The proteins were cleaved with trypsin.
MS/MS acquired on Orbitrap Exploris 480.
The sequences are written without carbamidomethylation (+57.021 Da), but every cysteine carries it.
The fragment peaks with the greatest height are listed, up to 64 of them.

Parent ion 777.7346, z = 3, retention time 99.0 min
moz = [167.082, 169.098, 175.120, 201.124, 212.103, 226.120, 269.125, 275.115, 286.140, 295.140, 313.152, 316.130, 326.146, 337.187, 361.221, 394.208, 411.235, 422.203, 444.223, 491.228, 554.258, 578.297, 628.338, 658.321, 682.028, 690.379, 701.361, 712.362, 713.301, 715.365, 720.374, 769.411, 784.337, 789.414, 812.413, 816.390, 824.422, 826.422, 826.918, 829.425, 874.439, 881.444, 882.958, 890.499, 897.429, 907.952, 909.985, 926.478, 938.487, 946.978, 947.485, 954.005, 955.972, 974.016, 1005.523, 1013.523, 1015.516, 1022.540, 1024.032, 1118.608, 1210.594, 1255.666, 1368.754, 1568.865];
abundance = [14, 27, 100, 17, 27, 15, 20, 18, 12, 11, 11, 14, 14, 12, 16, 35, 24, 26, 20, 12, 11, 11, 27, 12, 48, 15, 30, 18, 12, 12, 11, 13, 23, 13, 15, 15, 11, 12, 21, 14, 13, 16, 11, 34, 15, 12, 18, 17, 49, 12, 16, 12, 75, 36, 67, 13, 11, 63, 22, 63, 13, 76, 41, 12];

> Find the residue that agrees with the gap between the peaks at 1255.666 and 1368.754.
Gap of 113.088 observed, consistent with residue mass 113.084 for leucine or isoleucine (L/I).

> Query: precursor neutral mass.
2330.182 Da = 3 × (m/z − 1.00728).

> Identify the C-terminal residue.
Arginine (R)

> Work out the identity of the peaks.
169.098 [internal PA], 175.120 [y1], 201.124 [internal SI], 226.120 [internal PAG], 313.152 [internal PAGS], 361.221 [y3], 628.338 [y11(2+)], 682.028 [y19(3+)], 690.379 [y6], 712.362 [b14-H2O(2+)], 812.413 [b16-H2O(2+)], 890.499 [y8], 909.985 [y16(2+)], 974.016 [y18(2+)], 1005.523 [y9], 1022.540 [y19(2+)], 1118.608 [y10], 1255.666 [y11], 1368.754 [y12], 1568.865 [y14]

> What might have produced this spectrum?
VGMPAGSYSILHLDLSSLESVR 90%